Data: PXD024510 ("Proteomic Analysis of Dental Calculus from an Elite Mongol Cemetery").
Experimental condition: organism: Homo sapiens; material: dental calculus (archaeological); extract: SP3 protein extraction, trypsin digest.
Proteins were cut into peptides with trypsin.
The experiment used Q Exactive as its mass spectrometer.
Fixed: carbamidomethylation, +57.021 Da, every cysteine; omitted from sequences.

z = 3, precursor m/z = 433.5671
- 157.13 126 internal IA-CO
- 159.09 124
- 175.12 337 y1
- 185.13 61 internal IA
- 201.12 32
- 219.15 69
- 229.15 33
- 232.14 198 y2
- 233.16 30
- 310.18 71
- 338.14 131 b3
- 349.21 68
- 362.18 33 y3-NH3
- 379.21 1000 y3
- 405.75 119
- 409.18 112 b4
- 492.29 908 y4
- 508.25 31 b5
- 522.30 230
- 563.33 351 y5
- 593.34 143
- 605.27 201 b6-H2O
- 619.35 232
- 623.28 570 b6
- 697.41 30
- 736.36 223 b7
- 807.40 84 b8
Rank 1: EAHAVDIALFGR [high]
Formula: C58H91N17O17
Calculated monoisotopic mass: 1297.6779 Da
Explained intensity: 79%
Bond coverage: 9 of 11
Measured neutral mass: 1297.679 Da
Residues whose order the peaks leave open: E1-H3